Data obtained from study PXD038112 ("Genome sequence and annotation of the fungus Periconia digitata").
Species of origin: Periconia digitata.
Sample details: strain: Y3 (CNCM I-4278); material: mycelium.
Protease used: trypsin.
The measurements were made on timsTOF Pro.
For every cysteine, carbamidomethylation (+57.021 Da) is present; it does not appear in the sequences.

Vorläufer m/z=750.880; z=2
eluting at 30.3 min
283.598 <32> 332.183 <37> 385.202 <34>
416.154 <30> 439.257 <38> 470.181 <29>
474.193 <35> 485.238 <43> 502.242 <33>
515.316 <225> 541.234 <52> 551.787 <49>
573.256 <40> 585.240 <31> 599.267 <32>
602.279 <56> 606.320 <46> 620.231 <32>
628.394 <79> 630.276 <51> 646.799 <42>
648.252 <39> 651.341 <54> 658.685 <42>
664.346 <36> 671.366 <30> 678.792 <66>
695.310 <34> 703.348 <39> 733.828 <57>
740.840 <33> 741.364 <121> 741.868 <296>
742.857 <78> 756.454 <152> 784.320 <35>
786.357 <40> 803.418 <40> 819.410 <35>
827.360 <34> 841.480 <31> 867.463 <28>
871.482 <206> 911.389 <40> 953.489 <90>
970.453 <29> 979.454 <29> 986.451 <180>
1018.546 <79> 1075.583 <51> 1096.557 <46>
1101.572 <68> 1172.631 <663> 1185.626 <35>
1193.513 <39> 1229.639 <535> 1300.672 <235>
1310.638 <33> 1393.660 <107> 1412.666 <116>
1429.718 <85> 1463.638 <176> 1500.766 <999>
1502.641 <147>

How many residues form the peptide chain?
It has 16 residues.

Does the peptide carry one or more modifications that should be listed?
Modifications to report: none.

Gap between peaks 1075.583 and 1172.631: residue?
The distance between the peaks is 97.048, which fits the residue mass of proline (P), 97.053.

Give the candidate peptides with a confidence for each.
AEAGPGFDGALPSIAK, probability 99%

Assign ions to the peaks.
y5 (515.316) | y6 (628.394) | y8 (756.454) | y9 (871.482) | y10 (1018.546) | y11 (1075.583) | y12 (1172.631) | y13 (1229.639) | y14 (1300.672) | y15 (1429.718) | b7 (630.276) | b11 (986.451) | y13-18(2+) (606.320) | y15-17 (1412.666) | b9-18 (784.320) | precursor-18(2+) (741.868) | PGFDG internal (474.193)

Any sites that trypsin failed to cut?
It has none.

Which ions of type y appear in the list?
y5, y6, y8, y9, y10, y11, y12, y13, y14 and y15.

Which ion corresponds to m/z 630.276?
m/z 630.276 is identified as b7, representing the first 7 residues (AEAGPGF), charge 1+.